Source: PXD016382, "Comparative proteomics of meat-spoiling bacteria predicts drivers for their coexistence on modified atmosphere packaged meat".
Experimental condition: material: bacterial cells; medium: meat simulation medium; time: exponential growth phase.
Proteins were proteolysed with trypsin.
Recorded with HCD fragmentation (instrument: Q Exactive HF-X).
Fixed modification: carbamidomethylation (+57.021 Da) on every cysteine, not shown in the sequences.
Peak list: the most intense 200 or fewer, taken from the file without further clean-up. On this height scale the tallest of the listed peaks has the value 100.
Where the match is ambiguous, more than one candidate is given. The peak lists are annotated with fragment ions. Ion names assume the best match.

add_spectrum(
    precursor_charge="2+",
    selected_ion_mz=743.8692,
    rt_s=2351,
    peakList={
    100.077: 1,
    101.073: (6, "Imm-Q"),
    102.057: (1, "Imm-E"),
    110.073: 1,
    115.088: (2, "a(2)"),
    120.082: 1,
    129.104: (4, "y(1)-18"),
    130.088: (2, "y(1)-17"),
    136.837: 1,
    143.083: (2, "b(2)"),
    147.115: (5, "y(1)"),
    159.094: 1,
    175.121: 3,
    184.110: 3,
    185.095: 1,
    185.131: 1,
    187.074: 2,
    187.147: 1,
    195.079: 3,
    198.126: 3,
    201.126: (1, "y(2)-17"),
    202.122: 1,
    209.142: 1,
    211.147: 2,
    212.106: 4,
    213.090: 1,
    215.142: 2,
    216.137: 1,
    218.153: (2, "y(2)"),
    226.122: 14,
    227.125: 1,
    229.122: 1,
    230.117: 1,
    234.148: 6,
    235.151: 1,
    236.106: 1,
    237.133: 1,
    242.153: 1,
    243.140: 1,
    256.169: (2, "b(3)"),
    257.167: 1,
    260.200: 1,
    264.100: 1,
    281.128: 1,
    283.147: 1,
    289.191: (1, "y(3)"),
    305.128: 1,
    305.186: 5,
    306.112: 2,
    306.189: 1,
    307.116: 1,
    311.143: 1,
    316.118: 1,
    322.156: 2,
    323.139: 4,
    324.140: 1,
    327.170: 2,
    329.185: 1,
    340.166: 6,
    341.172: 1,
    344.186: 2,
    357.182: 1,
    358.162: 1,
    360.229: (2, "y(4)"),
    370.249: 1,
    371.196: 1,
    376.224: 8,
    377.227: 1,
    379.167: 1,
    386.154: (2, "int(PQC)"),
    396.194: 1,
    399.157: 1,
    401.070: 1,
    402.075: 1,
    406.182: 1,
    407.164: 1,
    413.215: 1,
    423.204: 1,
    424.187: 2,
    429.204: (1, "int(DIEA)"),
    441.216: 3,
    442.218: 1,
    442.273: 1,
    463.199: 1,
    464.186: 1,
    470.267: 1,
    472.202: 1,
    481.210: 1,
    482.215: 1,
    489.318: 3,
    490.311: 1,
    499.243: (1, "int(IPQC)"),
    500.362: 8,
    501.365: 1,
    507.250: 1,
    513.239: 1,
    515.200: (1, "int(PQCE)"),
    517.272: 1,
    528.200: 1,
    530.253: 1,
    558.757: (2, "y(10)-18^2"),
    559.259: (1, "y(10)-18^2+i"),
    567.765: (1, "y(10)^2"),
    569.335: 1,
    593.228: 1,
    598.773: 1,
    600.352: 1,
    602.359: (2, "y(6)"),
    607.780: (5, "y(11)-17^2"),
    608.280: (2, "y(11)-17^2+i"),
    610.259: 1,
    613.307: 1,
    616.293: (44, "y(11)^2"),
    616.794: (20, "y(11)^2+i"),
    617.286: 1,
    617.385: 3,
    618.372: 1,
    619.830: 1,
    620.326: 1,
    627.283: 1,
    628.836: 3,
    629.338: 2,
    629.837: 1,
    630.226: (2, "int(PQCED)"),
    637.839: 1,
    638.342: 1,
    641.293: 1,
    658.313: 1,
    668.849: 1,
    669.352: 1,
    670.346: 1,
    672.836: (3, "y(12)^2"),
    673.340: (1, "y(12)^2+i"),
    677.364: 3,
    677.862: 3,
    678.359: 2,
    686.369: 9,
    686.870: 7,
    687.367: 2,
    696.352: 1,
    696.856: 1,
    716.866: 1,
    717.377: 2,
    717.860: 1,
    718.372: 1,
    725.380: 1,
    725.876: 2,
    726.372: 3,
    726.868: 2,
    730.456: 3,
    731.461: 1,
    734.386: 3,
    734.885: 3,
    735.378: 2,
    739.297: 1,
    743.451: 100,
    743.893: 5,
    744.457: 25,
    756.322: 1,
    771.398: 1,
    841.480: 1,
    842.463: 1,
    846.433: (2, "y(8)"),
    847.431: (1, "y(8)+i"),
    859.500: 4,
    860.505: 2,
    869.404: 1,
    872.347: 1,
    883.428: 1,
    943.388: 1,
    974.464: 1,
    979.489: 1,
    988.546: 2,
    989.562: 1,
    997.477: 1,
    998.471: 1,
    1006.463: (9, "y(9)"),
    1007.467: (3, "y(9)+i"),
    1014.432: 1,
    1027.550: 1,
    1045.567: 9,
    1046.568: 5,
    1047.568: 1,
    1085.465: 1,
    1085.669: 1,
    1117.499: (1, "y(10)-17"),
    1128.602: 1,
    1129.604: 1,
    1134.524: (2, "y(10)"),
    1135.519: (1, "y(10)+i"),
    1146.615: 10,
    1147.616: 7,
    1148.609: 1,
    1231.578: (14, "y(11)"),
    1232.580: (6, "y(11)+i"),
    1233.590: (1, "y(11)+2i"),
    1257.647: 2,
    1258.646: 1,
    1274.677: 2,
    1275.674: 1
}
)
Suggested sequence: AAIPQCEDIEAAAK
Match confidence: 90%
PTMs: only the fixed ones
Molecular formula: C62H103N17O23S
Theoretical neutral mass: 1485.7133 Da
Cleavages seen: 10 of 13
Species: Carnobacterium divergens
Neutral mass: 1485.724 Da
Order taken from the database: E7-D8, I9-E10